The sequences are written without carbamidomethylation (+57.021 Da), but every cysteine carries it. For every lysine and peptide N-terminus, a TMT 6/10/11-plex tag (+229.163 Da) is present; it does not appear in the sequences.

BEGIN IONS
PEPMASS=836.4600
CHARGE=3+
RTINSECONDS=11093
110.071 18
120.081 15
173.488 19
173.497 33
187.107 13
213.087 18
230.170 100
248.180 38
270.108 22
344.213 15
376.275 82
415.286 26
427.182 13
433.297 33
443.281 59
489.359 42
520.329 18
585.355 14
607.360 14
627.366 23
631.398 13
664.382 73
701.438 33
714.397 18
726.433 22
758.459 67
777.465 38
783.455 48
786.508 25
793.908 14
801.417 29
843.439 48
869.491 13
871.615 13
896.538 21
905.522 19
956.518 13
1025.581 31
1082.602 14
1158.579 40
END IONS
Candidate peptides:
* GGVPSVGLEGPDVDLQGPDLK, 99%
Chemical formula: C105[13C]8H185N25[15N]2O36; Monoisotopic mass: 2506.3685 Da; Intensity explained: 55%; Bonds covered: 12 of 20; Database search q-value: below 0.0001; Taxon: Sus scrofa; Observed mass: 2506.358 Da; Order taken from the database: G1-G2, P4-S5, P11-Q16, P18-D19
Assigned peaks: 187.107 is internal-SV, 213.087 is internal-PD, 230.170 is whole tag, 270.108 is internal-GPD, 344.213 is b2, 376.275 is y1, 415.286 is a3, 427.182 is internal-PDVD, 443.281 is b3, 489.359 is y2, 627.366 is b5, 701.438 is y4, 726.433 is b6, 758.459 is y5, 783.455 is b7, 869.491 is y6-NH3, 896.538 is b8, 1025.581 is b9, 1082.602 is b10

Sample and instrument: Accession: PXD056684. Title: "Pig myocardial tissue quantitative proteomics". The sample was obtained from Sus scrofa domesticus. Enzyme used for proteolysis: trypsin. Precursors were fragmented using HCD; instrument: Orbitrap Fusion.